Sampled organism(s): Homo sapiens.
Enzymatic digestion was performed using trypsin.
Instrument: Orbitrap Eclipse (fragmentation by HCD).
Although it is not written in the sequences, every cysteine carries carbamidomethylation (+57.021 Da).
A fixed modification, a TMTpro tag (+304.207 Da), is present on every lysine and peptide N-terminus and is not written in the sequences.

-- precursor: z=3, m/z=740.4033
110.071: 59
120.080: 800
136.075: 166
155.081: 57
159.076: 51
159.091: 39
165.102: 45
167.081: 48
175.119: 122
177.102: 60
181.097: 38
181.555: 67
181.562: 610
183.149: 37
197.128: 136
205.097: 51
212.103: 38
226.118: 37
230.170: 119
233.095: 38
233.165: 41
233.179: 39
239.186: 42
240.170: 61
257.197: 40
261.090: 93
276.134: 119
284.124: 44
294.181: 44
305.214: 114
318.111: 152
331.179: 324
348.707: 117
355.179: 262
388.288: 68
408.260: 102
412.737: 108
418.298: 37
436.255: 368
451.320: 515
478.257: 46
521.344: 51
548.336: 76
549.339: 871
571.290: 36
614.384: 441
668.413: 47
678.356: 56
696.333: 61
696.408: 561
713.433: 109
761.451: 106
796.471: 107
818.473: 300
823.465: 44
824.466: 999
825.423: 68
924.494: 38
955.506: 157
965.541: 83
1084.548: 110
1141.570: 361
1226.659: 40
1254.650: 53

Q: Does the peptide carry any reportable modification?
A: None to report.

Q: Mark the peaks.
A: 824.47 -> b4, 549.34 -> b2, 120.08 -> F immonium, 696.41 -> b3, 451.32 -> y1, 614.38 -> y2, 436.26 -> b1, 1141.57 -> b7, 818.47 -> y4, 136.08 -> Y immonium, 955.51 -> b5, 318.11 -> internal-MEG, 276.13 -> internal-FQ, 305.21 -> cleaved tag, 1084.55 -> b6, 796.47 -> a4, 761.45 -> y3, 408.26 -> a1, 261.09 -> internal-ME, 965.54 -> y5, 177.10 -> internal-FG-CO, 1254.65 -> b8, 205.10 -> internal-FG, 521.34 -> a2, 668.41 -> a3, 1226.66 -> a8, 233.10 -> internal-ME-CO

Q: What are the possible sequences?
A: MIFQMEGLFGFYK
Conf.: 99%

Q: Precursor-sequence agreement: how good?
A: Calc. m/z 740.4011, error +2.9 ppm.

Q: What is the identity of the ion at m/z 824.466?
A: The ion b4 gives the peak at m/z 824.466; it corresponds to the first 4 residues (MIFQ), charge 1+.

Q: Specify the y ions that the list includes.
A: y1, y2, y3, y4 and y5.